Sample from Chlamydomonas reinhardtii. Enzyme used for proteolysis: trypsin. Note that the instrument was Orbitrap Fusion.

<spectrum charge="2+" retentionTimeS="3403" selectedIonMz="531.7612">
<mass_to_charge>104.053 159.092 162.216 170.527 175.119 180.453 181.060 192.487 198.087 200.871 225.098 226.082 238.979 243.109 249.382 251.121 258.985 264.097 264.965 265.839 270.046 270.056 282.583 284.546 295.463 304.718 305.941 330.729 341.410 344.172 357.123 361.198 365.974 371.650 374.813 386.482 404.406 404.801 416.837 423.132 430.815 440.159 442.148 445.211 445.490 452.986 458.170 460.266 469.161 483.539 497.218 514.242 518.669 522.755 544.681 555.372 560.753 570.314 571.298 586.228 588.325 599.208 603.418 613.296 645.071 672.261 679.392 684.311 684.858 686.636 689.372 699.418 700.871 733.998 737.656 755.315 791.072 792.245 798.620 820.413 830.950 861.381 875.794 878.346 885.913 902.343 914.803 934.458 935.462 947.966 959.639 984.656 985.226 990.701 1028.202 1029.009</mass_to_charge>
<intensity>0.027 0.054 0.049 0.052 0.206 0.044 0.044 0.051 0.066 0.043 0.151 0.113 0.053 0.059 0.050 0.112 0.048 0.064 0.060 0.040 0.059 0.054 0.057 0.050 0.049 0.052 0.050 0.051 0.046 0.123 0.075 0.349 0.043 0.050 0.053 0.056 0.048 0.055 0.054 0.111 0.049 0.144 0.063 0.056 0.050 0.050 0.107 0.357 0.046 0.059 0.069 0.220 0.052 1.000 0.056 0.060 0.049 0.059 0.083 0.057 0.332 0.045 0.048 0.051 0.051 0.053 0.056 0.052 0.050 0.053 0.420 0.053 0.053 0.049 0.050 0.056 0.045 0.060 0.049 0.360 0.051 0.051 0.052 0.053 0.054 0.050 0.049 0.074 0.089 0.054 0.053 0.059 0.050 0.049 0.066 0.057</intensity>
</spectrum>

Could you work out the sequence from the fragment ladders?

For the precursor at m/z 531.7612 in charge state 2+, the neutral mass is 1061.508 Da.

Beginning at water plus a proton (19.018), read the y ions from the C-terminus:
y1 175.119: +156.101 = R
y2 361.198: +186.079 = W
y3 460.266: +99.068 = V
y4 588.325: +128.059 = Q
y5 689.372: +101.047 = T
y6 820.413: +131.041 = M
y7 934.458: +114.045 = N
The whole peptide (MH+) lies 128.06 above the last y ion, matching Q

QNMTQVWR, calculated mass 1061.508 Da, is the peptide that was matched.

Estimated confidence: 99%
Fragment ions: 104.05 -> imm. M | 159.09 -> imm. W | 175.12 -> y1 | 225.10 -> b2-H2O | 226.08 -> b2-NH3 | 243.11 -> b2 | 344.17 -> y2-NH3 | 357.12 -> b3-NH3 | 361.20 -> y2 | 458.17 -> b4-NH3 | 460.27 -> y3 | 522.76 -> parent-H2O^2 | 570.31 -> y4-H2O | 571.30 -> y4-NH3 | 586.23 -> b5-NH3 | 588.33 -> y4 | 684.31 -> b6-H2O | 689.37 -> y5 | 820.41 -> y6 | 934.46 -> y7